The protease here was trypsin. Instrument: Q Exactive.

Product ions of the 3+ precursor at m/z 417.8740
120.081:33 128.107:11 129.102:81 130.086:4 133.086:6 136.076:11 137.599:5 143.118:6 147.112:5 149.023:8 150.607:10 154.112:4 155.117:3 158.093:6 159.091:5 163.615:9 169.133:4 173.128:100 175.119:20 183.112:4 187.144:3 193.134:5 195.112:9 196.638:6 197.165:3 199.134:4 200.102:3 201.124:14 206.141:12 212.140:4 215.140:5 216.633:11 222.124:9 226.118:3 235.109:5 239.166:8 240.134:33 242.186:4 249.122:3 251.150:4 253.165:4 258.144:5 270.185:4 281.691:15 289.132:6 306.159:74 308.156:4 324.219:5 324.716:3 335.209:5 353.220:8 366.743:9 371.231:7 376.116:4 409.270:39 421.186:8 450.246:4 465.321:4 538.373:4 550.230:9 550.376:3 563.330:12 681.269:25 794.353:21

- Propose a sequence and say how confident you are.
  SIEKIMEDMR
Assignment confidence: 0.99
Competing matches: nothing close

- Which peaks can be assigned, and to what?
  158.093 y1-NH3 | 173.128 a2 | 175.119 y1 | 183.112 b2-H2O | 201.124 b2 | 289.132 y2-NH3 | 306.159 y2 | 308.156 y7+++ | 353.220 internal IEK-H2O | 371.231 internal IEK | 376.116 internal MED | 421.186 y3 | 550.230 y4 | 681.269 y5 | 794.353 y6